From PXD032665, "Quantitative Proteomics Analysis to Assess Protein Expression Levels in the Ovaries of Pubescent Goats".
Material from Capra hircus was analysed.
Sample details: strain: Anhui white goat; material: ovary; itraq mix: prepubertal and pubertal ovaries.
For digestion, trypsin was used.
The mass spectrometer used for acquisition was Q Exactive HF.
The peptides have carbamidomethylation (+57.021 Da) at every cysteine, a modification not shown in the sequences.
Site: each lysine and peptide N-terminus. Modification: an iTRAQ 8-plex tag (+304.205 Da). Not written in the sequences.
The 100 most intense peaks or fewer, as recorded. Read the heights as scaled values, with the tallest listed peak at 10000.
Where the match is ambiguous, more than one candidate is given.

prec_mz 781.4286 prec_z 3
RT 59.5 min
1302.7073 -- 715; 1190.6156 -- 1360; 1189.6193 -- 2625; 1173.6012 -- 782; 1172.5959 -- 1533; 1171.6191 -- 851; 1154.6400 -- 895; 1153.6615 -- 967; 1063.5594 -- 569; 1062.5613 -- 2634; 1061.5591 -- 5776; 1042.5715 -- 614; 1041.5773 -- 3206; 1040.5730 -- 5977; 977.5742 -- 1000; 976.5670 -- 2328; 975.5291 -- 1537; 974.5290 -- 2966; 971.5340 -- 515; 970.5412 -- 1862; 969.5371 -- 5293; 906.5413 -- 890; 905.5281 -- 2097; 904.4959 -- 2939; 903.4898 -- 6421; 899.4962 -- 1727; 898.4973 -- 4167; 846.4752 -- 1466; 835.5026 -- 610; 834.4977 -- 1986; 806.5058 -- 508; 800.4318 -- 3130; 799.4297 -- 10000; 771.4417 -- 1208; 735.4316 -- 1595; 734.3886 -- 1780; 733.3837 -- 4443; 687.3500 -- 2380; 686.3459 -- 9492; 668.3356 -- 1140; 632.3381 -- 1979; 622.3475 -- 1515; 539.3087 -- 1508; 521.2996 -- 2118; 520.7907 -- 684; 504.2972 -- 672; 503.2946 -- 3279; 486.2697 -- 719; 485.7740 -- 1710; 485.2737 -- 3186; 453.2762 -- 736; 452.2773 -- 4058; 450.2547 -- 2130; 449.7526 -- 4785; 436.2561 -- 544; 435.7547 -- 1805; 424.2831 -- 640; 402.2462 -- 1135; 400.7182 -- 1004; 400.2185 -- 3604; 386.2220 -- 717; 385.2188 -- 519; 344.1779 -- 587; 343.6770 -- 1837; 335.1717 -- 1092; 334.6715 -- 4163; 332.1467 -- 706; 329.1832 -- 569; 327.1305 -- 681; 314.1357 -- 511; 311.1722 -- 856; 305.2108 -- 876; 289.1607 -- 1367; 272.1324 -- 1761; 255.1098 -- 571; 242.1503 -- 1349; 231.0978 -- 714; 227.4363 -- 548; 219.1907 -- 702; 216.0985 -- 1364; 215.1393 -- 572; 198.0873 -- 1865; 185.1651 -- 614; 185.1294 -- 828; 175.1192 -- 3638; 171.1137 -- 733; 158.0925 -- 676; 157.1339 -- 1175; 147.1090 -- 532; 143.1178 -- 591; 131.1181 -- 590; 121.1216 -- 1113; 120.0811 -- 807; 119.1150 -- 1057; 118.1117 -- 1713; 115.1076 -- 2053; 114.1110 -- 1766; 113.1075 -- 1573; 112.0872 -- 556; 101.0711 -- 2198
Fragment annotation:
mz,ion
101.07,Q immonium
112.09,R-NH3 immonium
113.11,reporter ion
114.11,reporter ion
115.11,reporter ion
118.11,reporter ion
119.12,reporter ion
121.12,reporter ion
143.12,internal VA-CO
157.13,internal AI-CO
158.09,y1-NH3
171.11,internal VA
175.12,y1
185.13,internal AI
198.09,internal QS-H2O
215.14,internal LT
216.10,internal QS
231.10,internal TE
242.15,internal IQ
272.13,y2-NH3
289.16,y2
305.21,cleaved tag
311.17,internal IQS-H2O
314.14,internal TET-H2O
329.18,internal IQS
332.15,internal TET
385.22,y3-NH3
400.22,internal AIQS
402.25,y3
424.28,a1
452.28,b1
453.28,b1 13C
486.27,y4-NH3
503.29,y4
504.30,y4 13C
521.30,b2-H2O
539.31,b2
622.35,b3-CH4SO
632.34,y5
668.34,b3-H2O
686.35,b3
687.35,b3 13C
733.38,y6
734.39,y6 13C
735.43,b4-CH4SO
771.44,a4
799.43,b4
800.43,b4 13C
834.50,b5-CH4SO
835.50,b5-CH4SO 13C
846.48,y7
898.50,b5
899.50,b5 13C
903.49,y8
904.50,y8 13C
969.54,b6
970.54,b6 13C
974.53,y9
975.53,y9 13C
1040.57,b7
1041.58,b7 13C
1042.57,b7 13C2
1061.56,y10
1062.56,y10 13C
1063.56,y10 13C2
1153.66,b8
1171.62,y11-H2O
1172.60,y11-NH3
1173.60,y11-NH3 13C
1189.62,y11
1190.62,y11 13C
1302.71,y12
Candidate peptides: {"FSM(ox)LVAAIQSAGLTETLNR": "99%"}
Theoretical neutral mass: 2341.2618 Da
Precursor error: +0.9 ppm
Intensity explained: 80%
Precursor neutral mass: 2341.264 Da
Order not fixed by the main ion series: none